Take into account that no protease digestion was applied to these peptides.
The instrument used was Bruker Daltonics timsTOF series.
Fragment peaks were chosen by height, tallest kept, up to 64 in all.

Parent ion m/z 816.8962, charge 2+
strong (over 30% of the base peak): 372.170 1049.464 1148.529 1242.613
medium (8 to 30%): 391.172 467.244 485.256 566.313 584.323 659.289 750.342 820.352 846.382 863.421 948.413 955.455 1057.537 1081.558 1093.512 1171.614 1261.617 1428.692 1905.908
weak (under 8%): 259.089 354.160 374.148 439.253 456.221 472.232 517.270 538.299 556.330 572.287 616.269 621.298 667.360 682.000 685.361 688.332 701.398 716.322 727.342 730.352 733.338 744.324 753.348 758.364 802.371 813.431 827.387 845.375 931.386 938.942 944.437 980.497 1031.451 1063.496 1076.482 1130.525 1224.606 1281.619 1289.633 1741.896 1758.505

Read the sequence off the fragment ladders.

Precursor m/z 816.8962, charge 2+, neutral mass 1631.778 Da.

With water plus a proton (19.018) as the starting point, the y ladder from the C-terminus reads:
y2 391.172: +372.154 = tentatively W + W
y(n) 820.352: +429.180 = residues left unassigned
y(n) 948.413: +128.061 = Q
y(n) 1049.464: +101.051 = T
y(n) 1148.529: +99.065 = V
y(n) 1261.617: +113.088 = L/I
Subtract the last y ion from the whole peptide (MH+): 371.17 = residues left unassigned

Starting from a proton (1.007), the b series reads from the N-terminus:
b2 259.089: +258.082 = tentatively E + E
b3 372.170: +113.081 = L/I
b4 485.256: +113.086 = L/I
b5 584.323: +99.067 = V
b6 685.361: +101.038 = T
b7 813.431: +128.070 = Q
b(n) 1242.613: +429.182 = residues left unassigned
b(n) 1428.692: +186.079 = W
Mass difference, last b ion to MH+ minus H2O: 186.08 = W

The steps fix {258.082}LLVTQ{429.182}WW, where a mass stands for residues that they leave open. Any L could be I.

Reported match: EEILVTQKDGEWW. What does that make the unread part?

258.082: EE, 258.085 by calculation
429.182: KDGE, 429.186 by calculation
Calculated mass 1631.783 Da; observed 1631.778 Da.

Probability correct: 99%
Peaks accounted for: y2 +WW 391.17, y6 820.35, y7 +Q 948.41, y8 +T 1049.46, y9 +V 1148.53, y10 +L 1261.62, b2 +EE 259.09, b3 +I 372.17, b4 +L 485.26, b5 +V 584.32, b6 +T 685.36, b7 +Q 813.43, b11 1242.61, b12 +W 1428.69, y7-NH3 931.39, y8-H2O 1031.45, y9-H2O 1130.53, b3-H2O 354.16, b4-H2O 467.24, b5-H2O 566.31, b6-H2O 667.36, b11-H2O 1224.61, a5 556.33